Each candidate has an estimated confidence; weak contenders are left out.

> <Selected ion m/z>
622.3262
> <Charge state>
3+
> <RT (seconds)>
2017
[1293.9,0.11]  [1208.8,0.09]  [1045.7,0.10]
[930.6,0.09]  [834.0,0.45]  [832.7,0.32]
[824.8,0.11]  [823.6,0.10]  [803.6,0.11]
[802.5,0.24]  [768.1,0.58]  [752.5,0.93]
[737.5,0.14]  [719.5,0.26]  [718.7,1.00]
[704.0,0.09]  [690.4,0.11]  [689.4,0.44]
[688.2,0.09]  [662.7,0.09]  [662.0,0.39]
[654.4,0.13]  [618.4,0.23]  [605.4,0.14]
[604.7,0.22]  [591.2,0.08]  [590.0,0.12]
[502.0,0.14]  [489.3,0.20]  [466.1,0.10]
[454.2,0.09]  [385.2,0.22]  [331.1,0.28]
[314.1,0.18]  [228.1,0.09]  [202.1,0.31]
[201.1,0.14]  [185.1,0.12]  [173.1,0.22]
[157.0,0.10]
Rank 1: SNEVLNYDKIAEASLAK (prob. 0.99)
Share of listed intensity explained: 61%; Cleavages seen: 11 of 16; Residues whose order the peaks leave open: S1-N2, E3-V4, A13-L15, A16-K17
Marked peaks: y13++ = 718.7; y14++ or b14++ = 768.1; y7+ = 689.4; y12++ = 662.0; y15++ = 832.7; b2+ = 202.1; b3+ or y3+ = 331.1; y8+ = 802.5; y6+ = 618.4; y11++ = 604.7; y5+ = 489.3; b3-NH3+ or y3-NH3+ = 314.1; y2-NH3+ = 201.1; b2-NH3+ = 185.1; y7+ isotope = 690.4; y8+ isotope = 803.6; b15++ = 824.8; y9++ = 466.1; y10+ = 1045.7; y15-H2O++ = 823.6; y11+ = 1208.8; y9+ = 930.6

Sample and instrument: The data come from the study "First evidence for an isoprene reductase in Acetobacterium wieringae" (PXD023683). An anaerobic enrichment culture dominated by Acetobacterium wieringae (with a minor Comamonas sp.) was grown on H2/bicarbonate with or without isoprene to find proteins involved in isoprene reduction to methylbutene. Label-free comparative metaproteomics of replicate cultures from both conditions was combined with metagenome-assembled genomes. Enzyme used for proteolysis: trypsin. Mass spectrometer: Orbitrap Fusion Lumos. Fragmentation method: HCD. Fragment masses are of low resolution, good to about 0.5 m/z.